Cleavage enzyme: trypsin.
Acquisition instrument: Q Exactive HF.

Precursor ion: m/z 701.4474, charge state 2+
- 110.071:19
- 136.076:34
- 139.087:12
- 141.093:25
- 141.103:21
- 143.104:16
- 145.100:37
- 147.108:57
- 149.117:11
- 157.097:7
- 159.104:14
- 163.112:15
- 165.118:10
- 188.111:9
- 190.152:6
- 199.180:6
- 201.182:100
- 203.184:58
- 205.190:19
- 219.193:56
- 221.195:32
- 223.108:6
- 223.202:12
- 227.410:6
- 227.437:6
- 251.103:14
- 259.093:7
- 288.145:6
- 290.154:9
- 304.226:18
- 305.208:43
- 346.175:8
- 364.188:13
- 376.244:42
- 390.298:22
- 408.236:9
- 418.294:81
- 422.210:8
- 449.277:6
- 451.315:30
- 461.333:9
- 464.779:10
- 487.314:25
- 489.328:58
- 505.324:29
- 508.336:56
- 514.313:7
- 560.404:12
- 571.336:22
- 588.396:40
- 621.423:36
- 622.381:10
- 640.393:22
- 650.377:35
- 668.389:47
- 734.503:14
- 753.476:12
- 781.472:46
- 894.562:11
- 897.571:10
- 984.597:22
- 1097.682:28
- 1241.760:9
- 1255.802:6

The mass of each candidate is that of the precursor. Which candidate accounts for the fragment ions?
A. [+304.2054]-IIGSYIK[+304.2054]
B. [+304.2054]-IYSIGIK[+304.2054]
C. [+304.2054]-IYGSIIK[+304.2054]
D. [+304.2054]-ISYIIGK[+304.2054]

D fits best.

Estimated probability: 0.99
Explained peaks:
* 136.08 = immonium Y
* 305.21 = cleaved tag
* 346.18 = internal SYI-H2O
* 364.19 = internal SYI
* 390.30 = a1
* 418.29 = b1
* 451.32 = y1
* 487.31 = b2-H2O
* 505.32 = b2
* 508.34 = y2
* 621.42 = y3
* 640.39 = a3
* 650.38 = b3-H2O
* 668.39 = b3
* 734.50 = y4
* 753.48 = a4
* 781.47 = b4
* 894.56 = b5
* 897.57 = y5
* 984.60 = y6